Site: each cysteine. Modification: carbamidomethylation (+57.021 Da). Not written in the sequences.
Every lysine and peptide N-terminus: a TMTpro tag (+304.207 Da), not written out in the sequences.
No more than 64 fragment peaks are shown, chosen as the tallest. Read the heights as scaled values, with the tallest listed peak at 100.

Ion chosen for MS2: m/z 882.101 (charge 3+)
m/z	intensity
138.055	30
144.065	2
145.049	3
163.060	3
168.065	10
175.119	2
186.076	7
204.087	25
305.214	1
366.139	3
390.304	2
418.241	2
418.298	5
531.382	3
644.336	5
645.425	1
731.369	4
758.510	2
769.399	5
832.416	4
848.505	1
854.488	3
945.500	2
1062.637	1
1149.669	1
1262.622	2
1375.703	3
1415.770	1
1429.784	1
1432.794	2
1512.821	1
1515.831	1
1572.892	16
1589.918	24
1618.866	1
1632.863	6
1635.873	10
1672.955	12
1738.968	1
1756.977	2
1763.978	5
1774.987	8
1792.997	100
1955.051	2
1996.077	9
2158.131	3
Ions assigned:
m/z 175.119: y_1 +R
m/z 418.241: y_4 +ATA
m/z 644.336: y_6 +PE
m/z 731.369: y_7 +S
m/z 832.416: y_8 +T
m/z 945.500: y_9 +L
m/z 418.298: b_1 +L
m/z 531.382: b_2 +L
m/z 645.425: b_3 +N
m/z 758.510: b_4 +L
m/z 390.304: a_1
m/z 138.055: HexNAc fragment oxonium
m/z 144.065: HexNAc fragment oxonium
m/z 168.065: HexNAc-2H2O oxonium
m/z 186.076: HexNAc-H2O oxonium
m/z 204.087: HexNAc oxonium
m/z 366.139: HexHexNAc oxonium
m/z 1589.918: Y0
m/z 1792.997: Y1
m/z 1996.077: Y2
m/z 2158.131: Y3
m/z 305.214: intact tag
Putative peptide: LLN[+1054.3700]LTSPEATAR 0.90
Chemical formula: C103[13C]7H187N19[15N]2O52
Calculated monoisotopic mass: 2643.2810 Da
Matched intensity: 73%
Bond coverage: 8 of 11
Order taken from the database: P7-E8, A9-A11

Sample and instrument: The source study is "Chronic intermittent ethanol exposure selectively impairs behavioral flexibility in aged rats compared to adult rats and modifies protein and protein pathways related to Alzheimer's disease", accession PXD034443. The sample analysed here came from Rattus norvegicus. Conditions of this sample: material: hippocampus; time: aged (70 weeks old at start); tmt mix: ethanol gavage and water gavage rats; fraction: 7. Digestion enzyme: trypsin. Instrument = Q Exactive HF.